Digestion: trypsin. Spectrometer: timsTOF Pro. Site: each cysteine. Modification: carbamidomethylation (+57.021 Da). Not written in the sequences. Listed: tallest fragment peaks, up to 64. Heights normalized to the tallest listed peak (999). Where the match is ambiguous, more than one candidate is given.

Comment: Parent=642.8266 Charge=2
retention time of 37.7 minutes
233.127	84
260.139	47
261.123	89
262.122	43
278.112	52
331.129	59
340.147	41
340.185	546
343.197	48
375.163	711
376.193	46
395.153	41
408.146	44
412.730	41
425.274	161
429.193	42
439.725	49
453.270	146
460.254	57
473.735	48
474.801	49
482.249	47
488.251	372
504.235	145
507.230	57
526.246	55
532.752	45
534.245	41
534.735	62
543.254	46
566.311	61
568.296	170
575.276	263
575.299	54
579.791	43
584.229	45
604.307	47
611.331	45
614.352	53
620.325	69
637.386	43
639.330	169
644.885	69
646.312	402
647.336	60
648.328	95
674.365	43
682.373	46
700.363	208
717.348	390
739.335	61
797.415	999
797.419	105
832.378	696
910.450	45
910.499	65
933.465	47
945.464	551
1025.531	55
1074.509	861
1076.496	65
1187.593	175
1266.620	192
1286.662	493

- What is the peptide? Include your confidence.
  1. PLEIDAAAEEAR: 0.99

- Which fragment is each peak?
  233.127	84 ?
260.139	47 ?
261.123	89 ?
262.122	43 ?
278.112	52 ?
331.129	59 ?
340.147	41 ?
340.185	546 b3
343.197	48 ?
375.163	711 ?
376.193	46 ?
395.153	41 ?
408.146	44 ?
412.730	41 ?
425.274	161 a4
429.193	42 ?
439.725	49 ?
453.270	146 b4
460.254	57 ?
473.735	48 ?
474.801	49 ?
482.249	47 ?
488.251	372 ?
504.235	145 y4
507.230	57 ?
526.246	55 ?
532.752	45 ?
534.245	41 ?
534.735	62 ?
543.254	46 ?
566.311	61 ?
568.296	170 b5
575.276	263 y5
575.299	54 ?
579.791	43 ?
584.229	45 ?
604.307	47 ?
611.331	45 ?
614.352	53 ?
620.325	69 ?
637.386	43 ?
639.330	169 b6
644.885	69 ?
646.312	402 y6
647.336	60 ?
648.328	95 ?
674.365	43 ?
682.373	46 ?
700.363	208 ?
717.348	390 y7
739.335	61 ?
797.415	999 ?
797.419	105 ?
832.378	696 y8
910.450	45 b9
910.499	65 ?
933.465	47 ?
945.464	551 y9
1025.531	55 ?
1074.509	861 y10
1076.496	65 ?
1187.593	175 y11
1266.620	192 ?
1286.662	493 ?

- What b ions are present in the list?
  b3, b4, b5, b6 and b9.

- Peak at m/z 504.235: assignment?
  The signal at m/z 504.235 is annotated y4: the last 4 residues (EEAR), charge 1+.

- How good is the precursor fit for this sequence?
  The error is +2.3 ppm relative to the theoretical m/z of 642.8251.